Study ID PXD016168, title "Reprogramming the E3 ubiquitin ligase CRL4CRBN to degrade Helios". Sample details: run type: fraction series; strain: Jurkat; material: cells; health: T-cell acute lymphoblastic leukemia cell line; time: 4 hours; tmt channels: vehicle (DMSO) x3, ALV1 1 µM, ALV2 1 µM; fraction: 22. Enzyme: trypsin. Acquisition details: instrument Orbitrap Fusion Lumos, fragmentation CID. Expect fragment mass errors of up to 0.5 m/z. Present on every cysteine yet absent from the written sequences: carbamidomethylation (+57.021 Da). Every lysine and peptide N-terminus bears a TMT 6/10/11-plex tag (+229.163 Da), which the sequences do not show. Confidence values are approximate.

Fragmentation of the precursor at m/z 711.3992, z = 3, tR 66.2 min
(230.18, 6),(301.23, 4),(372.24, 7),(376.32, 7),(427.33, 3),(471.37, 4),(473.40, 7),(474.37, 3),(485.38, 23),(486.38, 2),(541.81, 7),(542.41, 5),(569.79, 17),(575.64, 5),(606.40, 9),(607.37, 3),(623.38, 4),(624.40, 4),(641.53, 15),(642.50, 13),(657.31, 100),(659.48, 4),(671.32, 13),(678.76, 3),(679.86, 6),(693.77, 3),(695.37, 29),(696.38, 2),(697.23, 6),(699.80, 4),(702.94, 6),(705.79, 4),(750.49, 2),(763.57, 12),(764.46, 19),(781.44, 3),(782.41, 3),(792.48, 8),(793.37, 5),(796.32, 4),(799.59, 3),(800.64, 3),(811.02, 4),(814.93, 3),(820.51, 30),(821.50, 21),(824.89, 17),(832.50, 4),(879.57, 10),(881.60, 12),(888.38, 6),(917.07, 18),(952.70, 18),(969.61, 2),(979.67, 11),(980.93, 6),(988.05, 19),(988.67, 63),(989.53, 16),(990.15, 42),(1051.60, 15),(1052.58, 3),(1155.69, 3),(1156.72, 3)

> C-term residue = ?
Lysine, symbol K.

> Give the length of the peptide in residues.
Length: 13 residues.

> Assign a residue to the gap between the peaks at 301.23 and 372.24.
The gap equals 71.01 and corresponds to alanine (A), which has a residue mass of 71.04.

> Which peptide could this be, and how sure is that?
AALGYDYKGETEK - very strong

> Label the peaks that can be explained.
  301.23 b1
  372.24 b2
  376.32 y1
  485.38 b3
  486.38 b3 M+1
  542.41 b4
  606.40 y3
  607.37 y3 M+1
  657.31 y7 2+
  671.32 b8 2+
  792.48 y5
  793.37 y5 M+1
  820.51 b6
  824.89 y10 2+

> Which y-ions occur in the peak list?
y1, y3, y5, y7 and y10.

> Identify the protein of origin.
Hematopoietic lineage cell-specific protein (HCLS1, P14317), residues 171 to 183.

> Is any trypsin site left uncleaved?
Total missed: 1 (after K8).